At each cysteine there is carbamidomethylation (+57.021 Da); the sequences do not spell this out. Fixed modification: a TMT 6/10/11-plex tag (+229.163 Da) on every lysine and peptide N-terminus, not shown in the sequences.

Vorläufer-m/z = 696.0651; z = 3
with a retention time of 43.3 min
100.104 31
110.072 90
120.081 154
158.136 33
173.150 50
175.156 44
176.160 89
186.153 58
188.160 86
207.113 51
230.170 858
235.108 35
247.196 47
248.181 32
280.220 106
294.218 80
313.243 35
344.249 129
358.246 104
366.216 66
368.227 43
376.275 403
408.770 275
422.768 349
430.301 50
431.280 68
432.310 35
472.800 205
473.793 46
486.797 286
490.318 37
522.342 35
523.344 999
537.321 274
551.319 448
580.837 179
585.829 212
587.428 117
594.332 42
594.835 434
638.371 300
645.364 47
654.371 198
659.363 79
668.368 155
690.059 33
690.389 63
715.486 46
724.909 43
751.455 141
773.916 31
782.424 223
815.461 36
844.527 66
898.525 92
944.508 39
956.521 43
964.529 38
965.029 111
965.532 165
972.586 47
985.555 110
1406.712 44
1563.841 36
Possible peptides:
1. KQEQESFLDFK - secure, 99%
Modified residues: only the fixed ones | Monoisotopic mass: 2085.1715 Da | Precursor mass error: +0.9 ppm | Matched intensity: 67% | Bond coverage: 10 of 10 | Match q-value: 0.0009 | Taxon: Mus musculus | Observed mass: 2085.173 Da | Residues the ladder does not order: none
Matched peaks: y1 at 376.275; y2 at 523.344; y3 at 638.371; y4 at 751.455; y5 at 898.525; y6 at 985.555; b1 at 587.428; b1++ at 294.218; b2 at 715.486; b2++ at 358.246; b3 at 844.527; b3++ at 422.768; b4 at 972.586; b4++ at 486.797; b5++ at 551.319; b6++ at 594.835; b7++ at 668.368; b8++ at 724.909; b9 at 1563.841; b9++ at 782.424; b6-H2O++ at 585.829; b7-H2O++ at 659.363; b9-NH3++ at 773.916; parent-H2O+++ at 690.059; parent-NH3+++ at 690.389; internal SF-CO at 207.113; internal SF at 235.108; imm. F at 120.081; cleaved tag at 230.170

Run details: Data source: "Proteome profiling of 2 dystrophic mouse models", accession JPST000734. Species sampled: Mus musculus. Experimental condition: strain: C57BL/6 background; material: tibialis anterior muscle; health: mixed: healthy and Duchenne muscular dystrophy models; multiplexed genotypes: wild type, mdx, mdx52 (3 mice each); fraction: IEF fraction 66. Protease for the digest: trypsin. Mass spectrometer: Q Exactive. Fragmentation method: HCD.